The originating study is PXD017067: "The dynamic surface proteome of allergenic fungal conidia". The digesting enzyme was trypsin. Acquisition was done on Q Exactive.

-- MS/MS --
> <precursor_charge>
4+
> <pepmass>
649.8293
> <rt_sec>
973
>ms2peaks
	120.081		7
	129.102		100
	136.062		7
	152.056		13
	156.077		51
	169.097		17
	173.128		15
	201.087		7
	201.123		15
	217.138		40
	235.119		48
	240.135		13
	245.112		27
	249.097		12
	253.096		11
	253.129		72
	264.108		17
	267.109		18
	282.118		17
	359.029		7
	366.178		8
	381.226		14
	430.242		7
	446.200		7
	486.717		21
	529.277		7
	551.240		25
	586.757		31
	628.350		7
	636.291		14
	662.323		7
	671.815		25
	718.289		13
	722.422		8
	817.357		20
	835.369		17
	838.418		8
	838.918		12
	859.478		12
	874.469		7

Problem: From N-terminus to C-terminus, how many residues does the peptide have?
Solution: 24 residues in total.

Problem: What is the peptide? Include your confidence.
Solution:
1. SGHHDTTVHEAVAPAVQHEVIKPH	0.99

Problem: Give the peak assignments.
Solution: {"253.129": "y2", "156.077": "y1", "235.119": "y2-H2O", "586.757": "b11++", "671.815": "b13++", "551.240": "b10++", "486.717": "b9++", "817.357": "b8-H2O", "267.109": "internal-HE", "264.108": "b3-H2O", "282.118": "b3", "169.097": "internal-AP", "835.369": "b8", "201.123": "internal-TV", "173.128": "internal-TV-CO", "381.226": "y3", "636.291": "b12++", "718.289": "b7-H2O", "240.135": "internal-APA", "249.097": "internal-HE-H2O", "859.478": "y7", "722.422": "y6", "366.178": "internal-VHE", "201.087": "b4-H2O++", "430.242": "y7++", "662.323": "internal-PAVQHE"}

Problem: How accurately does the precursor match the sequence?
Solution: The error is -2.4 ppm relative to the theoretical m/z of 649.8308.

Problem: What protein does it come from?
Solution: Allergen (AA0117_g257, A0A177DTM5, Alternaria alternata), residues 15 to 38.

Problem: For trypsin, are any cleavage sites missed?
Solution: None were missed.